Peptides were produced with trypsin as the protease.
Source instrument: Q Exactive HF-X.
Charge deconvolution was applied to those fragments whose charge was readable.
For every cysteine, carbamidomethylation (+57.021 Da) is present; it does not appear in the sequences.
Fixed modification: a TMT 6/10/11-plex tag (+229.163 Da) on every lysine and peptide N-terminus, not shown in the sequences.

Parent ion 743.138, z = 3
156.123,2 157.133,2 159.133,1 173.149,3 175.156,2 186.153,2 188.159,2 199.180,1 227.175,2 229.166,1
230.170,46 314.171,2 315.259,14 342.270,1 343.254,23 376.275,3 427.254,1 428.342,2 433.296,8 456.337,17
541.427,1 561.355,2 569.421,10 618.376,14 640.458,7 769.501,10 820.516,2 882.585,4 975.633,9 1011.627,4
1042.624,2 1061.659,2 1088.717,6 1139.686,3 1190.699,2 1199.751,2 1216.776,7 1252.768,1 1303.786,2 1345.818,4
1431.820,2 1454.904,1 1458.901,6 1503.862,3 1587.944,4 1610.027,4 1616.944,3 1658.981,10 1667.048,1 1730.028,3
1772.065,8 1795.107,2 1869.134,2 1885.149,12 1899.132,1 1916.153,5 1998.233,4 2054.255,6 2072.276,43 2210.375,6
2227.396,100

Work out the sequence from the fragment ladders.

Precursor at m/z 743.138 and 3+, hence neutral mass 2226.392 Da.

From a start of water plus a proton (19.018), the y ions read from the C-terminal end:
y1 376.275: +357.257 = K(+229.16)
y2 433.296: +57.021 = G
y3 561.355: +128.059 = Q
y4 618.376: +57.021 = G
y5 975.633: +357.257 = K(+229.16)
y6 1088.717: +113.084 = L/I
y7 1216.776: +128.059 = Q
y8 1345.818: +129.042 = E
y9 1458.901: +113.083 = L/I
y10 1587.944: +129.043 = E
y11 1658.981: +71.037 = A
y12 1772.065: +113.084 = L/I
y13 1885.149: +113.084 = L/I
From the last y ion to the intact peptide (MH+): 342.25 = L/I with the terminal +229.16

With a proton (1.007) as the starting point, the b ladder from the N-terminus reads:
b1 343.254: +342.247 = L/I with the terminal +229.16
b2 456.337: +113.083 = L/I
b3 569.421: +113.084 = L/I
b4 640.458: +71.037 = A
b5 769.501: +129.043 = E
b6 882.585: +113.084 = L/I
b7 1011.627: +129.042 = E
b8 1139.686: +128.059 = Q
b9 1252.768: +113.082 = L/I
b10 1610.027: +357.259 = K(+229.16)
b11 1667.048: +57.021 = G
b12 1795.107: +128.059 = Q
Subtracting water and the last b ion from MH+: 414.28 = a gap that could be G + K(+229.16)

Matched peptide: ILLAELEQLKGQGK. Calculated mass: 2226.392 Da. The ladders do not distinguish L from I.

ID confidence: 0.99
Fragment assignments: 199.180 -> internal-LL-CO; 227.175 -> internal-LL; 230.170 -> whole tag; 314.171 -> internal-LAE; 315.259 -> a1; 343.254 -> b1; 376.275 -> y1; 427.254 -> internal-LLAE; 428.342 -> a2; 433.296 -> y2; 456.337 -> b2; 541.427 -> a3; 561.355 -> y3; 569.421 -> b3; 618.376 -> y4; 640.458 -> b4; 769.501 -> b5; 882.585 -> b6; 975.633 -> y5; 1011.627 -> b7; 1088.717 -> y6; 1139.686 -> b8; 1199.751 -> y7-NH3; 1216.776 -> y7; 1252.768 -> b9; 1345.818 -> y8; 1458.901 -> y9; 1587.944 -> y10; 1610.027 -> b10; 1658.981 -> y11; 1667.048 -> b11; 1772.065 -> y12; 1795.107 -> b12; 1885.149 -> y13; 2227.396 -> precursor